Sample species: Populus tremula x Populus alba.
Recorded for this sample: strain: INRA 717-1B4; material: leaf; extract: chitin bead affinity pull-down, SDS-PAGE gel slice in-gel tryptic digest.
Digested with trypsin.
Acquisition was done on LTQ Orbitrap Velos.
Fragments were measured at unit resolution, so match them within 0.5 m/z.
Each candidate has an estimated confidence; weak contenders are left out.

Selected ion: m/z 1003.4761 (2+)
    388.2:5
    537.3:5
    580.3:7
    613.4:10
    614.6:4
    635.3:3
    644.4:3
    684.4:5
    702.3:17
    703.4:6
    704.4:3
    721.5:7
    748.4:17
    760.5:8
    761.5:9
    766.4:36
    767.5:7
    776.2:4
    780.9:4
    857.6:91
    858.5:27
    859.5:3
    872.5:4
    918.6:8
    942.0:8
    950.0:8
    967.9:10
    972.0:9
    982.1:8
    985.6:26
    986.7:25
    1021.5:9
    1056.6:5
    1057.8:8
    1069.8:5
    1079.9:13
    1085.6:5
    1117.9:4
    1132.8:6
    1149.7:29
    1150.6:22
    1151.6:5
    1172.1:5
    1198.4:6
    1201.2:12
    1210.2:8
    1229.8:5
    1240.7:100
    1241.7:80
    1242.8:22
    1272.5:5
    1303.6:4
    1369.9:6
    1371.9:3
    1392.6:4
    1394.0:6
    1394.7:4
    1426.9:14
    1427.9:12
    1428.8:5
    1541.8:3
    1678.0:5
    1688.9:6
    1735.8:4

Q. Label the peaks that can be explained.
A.
613.4 → y6+
760.5 → y7+
857.6 → y8+
985.6 → y9+
1056.6 → y10+
1240.7 → y12+
1369.9 → y13+
1426.9 → y14+
1541.8 → y15+
1688.9 → y16+
918.6 → y17++
580.3 → b5+
766.4 → b7+
1021.5 → b10+
1149.7 → b11+
1678.0 → b16+
748.4 → b7-H2O+
614.6 → y6+ M+1
767.5 → b7+ M+1
858.5 → y8+ M+1
1150.6 → b11+ M+1
1241.7 → y12+ M+1
1427.9 → y14+ M+1

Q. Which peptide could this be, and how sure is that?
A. LGM(ox)FDGEPSAQPFGNLGPR (confidence 99%)